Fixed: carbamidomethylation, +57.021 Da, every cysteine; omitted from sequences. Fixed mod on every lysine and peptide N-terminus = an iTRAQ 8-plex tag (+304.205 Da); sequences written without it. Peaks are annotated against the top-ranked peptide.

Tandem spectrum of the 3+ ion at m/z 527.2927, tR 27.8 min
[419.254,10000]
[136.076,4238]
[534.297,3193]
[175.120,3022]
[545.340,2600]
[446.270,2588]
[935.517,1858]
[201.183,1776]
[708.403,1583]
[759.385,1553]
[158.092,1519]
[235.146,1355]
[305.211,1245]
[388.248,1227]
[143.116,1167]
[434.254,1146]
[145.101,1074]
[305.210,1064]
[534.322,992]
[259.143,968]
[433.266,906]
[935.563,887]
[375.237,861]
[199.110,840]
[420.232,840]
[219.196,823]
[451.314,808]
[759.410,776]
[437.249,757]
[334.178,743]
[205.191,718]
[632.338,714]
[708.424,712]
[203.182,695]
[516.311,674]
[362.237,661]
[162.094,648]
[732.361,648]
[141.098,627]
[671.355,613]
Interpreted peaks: [(175.120, "y1 +R"), (375.237, "y3 +VT"), (446.270, "y4 +A"), (545.340, "y5 +V"), (708.403, "y6 +Y"), (935.517, "y9 +GGL"), (419.254, "b1 +N"), (516.311, "b2 +P"), (759.385, "b5 +EGG"), (158.092, "y1-NH3"), (259.143, "y2-NH3"), (334.178, "int(GLY)"), (136.076, "immonium Y"), (305.211, "intact tag")]
Leading candidate: NPEGGLYVAVTR 99%
Modifications: only the fixed ones; Mass error: -6.9 ppm; Explained intensity: 57%; Bonds covered: 9 of 11; Species: Felis catus; Precursor neutral mass: 1578.856 Da

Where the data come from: Biological source: Felis catus. Experimental condition: time: 7 days post-infection. The enzyme used for digestion was trypsin. Note that the instrument was TripleTOF 5600.